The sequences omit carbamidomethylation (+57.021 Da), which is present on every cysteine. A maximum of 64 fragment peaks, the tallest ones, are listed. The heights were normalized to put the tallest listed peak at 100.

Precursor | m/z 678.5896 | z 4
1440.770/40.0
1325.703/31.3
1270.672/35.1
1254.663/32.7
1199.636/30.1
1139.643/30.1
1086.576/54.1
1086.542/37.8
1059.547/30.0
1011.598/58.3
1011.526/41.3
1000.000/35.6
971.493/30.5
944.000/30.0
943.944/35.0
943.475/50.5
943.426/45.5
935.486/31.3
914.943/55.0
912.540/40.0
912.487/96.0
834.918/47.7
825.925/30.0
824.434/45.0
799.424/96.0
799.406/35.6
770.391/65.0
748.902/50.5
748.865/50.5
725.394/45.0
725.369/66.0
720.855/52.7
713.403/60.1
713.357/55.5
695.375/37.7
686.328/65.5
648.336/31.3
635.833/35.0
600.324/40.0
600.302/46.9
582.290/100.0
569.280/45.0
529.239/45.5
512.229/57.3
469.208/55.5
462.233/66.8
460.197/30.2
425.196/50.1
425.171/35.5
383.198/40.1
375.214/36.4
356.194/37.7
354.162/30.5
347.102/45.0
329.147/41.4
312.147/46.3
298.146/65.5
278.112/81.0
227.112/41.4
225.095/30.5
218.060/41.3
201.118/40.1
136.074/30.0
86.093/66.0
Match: AQELSALLGCEVDADQVILSHSPMK (prob. 99%)
Chemical formula: C115H191N31O40S2 | Theoretical neutral mass: 2710.3306 Da | From protein: Haloacid dehalogenase-like hydrolase domain-containing 5 (HDHD5, Q9BXW7)
Interpreted peaks:
| m/z | ion |
|---|---|
| 329.147 | b3 |
| 347.102 | int GCE |
| 425.196 | b4-NH3 |
| 462.233 | y4 |
| 512.229 | b5-NH3 |
| 582.290 | b6-H2O |
| 600.302 | b6 |
| 686.328 | y6 |
| 695.375 | b7-H2O |
| 720.855 | y13²⁺ |
| 770.391 | y14²⁺ |
| 799.406 | y7 |
| 825.925 | y15-H2O²⁺ |
| 834.918 | y15²⁺ |
| 912.487 | y8 |
| 914.943 | y16²⁺ |
| 943.426 | y17²⁺ |
| 1000.000 | y18²⁺ |
| 1139.643 | y10 |
| 1254.663 | y11 |
| 1325.703 | y12 |

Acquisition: The biological material was derived from Homo sapiens. Sample details: material: induced pluripotent stem cells; strain: 32R1-P32. The protease used was trypsin. Acquisition was done on TripleTOF 5600.